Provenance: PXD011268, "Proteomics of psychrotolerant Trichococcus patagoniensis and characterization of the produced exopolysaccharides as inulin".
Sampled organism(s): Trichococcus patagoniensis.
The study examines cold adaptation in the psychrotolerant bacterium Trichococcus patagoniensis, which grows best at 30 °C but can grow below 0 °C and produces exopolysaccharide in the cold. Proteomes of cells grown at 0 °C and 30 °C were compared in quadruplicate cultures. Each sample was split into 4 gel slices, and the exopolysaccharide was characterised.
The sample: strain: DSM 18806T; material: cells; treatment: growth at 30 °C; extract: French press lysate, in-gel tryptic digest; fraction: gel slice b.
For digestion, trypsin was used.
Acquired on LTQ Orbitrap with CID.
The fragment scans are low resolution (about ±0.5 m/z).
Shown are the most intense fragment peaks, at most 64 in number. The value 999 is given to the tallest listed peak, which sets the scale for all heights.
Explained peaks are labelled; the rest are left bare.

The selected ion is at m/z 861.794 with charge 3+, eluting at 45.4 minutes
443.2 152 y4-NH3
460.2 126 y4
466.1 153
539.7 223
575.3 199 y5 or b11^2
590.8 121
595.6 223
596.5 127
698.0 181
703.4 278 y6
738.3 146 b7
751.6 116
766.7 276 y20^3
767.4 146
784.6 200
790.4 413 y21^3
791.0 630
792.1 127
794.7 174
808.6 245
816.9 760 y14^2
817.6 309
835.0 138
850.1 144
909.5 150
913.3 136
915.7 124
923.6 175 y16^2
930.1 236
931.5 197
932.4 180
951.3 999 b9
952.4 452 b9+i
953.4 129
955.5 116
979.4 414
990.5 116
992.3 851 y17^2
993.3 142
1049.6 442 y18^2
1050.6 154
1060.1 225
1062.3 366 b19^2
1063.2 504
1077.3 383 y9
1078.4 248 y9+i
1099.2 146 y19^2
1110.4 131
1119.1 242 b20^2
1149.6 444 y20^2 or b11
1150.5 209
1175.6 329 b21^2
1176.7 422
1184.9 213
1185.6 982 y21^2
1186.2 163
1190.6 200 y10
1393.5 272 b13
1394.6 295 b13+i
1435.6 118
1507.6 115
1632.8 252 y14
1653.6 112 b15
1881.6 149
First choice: TIATVDHNVPTEDIFNIKDLISK
Est. probability: 99%
Modified residues: none; Formula: C115H187N29O38; Observed mass: 2582.360 Da; Stretches of unproven order: T1-I2, N8-V9, P10-D13, N16-I17, K18-D19, S22-K23